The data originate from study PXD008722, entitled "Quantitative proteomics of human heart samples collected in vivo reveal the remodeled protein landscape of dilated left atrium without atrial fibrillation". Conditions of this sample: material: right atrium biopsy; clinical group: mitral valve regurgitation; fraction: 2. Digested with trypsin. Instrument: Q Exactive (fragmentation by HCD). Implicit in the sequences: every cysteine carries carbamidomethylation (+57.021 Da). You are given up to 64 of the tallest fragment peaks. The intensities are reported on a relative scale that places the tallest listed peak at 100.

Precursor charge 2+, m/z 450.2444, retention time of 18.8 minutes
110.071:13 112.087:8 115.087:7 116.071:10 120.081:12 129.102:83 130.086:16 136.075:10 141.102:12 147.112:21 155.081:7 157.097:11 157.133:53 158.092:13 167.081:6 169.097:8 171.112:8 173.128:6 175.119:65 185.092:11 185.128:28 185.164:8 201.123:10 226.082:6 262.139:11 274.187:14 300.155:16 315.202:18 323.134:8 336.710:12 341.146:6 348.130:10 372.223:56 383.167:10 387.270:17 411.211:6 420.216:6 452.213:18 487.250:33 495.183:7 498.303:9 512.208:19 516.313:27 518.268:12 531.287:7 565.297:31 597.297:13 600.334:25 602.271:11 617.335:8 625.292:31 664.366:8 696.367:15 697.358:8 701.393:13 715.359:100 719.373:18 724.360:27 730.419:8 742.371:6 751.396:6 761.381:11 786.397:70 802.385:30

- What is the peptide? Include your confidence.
  LADIN[+0.9840]GPAK
Estimated probability: 0.99

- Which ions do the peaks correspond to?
  129.102 y(1)-H2O
130.086 y(1)-NH3
147.112 y(1)
157.133 a(2)
185.128 b(2)
201.123 y(2)-NH3
300.155 b(3)
315.202 y(3)
341.146 int(N[+0.9840]GPA)
372.223 y(4)
487.250 y(5)
600.334 y(6)
715.359 y(7)
786.397 y(8)

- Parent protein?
  cGMP-inhibited 3',5'-cyclic phosphodiesterase 3A (PDE3A, Q14432), residues 948 to 956 (not unique: other genes encoding it, 1).

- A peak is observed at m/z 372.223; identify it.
  For m/z 372.223, the assignment is y(4): the last 4 residues (GPAK), charge 1+.

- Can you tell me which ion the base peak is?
  It is y(7) at m/z 715.359: the last 7 residues (DINGPAK), charge 1+.